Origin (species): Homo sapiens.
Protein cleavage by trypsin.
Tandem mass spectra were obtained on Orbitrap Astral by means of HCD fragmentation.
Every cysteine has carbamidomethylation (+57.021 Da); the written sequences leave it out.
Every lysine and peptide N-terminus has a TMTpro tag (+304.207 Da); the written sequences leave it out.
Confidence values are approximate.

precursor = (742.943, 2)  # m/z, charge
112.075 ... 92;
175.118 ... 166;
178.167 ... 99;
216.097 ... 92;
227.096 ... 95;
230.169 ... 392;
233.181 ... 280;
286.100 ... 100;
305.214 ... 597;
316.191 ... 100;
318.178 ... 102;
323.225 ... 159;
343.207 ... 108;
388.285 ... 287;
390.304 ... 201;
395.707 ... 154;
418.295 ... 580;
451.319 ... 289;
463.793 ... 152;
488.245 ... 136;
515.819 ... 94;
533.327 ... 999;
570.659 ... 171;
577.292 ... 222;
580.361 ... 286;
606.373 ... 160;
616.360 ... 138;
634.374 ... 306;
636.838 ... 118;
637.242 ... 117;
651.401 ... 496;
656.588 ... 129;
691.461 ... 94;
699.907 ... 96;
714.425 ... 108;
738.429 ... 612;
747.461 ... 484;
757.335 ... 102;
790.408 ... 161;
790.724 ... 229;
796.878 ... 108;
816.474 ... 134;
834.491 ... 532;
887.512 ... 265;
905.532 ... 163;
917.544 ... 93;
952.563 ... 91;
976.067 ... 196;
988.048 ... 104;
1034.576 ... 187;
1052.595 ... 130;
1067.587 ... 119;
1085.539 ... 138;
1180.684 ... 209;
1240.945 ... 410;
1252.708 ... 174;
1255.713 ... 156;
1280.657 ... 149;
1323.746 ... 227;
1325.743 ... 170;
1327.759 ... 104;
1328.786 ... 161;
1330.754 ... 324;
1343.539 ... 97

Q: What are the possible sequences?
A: LDTLSAEK
ID confidence: 99%

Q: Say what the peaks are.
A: 533.327: b2, 738.429: y4, 305.214: whole tag, 418.295: b1, 834.491: b5, 651.401: y3, 747.461: b4, 634.374: b3, 451.319: y1, 580.361: y2, 887.512: b6-H2O, 390.304: a1, 1034.576: b7, 905.532: b6, 606.373: a3, 616.360: b3-H2O, 816.474: b5-H2O, 1067.587: y7, 952.563: y6

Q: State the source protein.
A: Huntingtin-interacting protein 1-related protein (HIP1R, O75146), residues 549 to 556.

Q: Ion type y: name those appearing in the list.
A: y1, y2, y3, y4, y6 and y7.

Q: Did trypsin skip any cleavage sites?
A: None present.

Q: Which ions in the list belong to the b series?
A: b1, b2, b3, b4, b5, b6 and b7.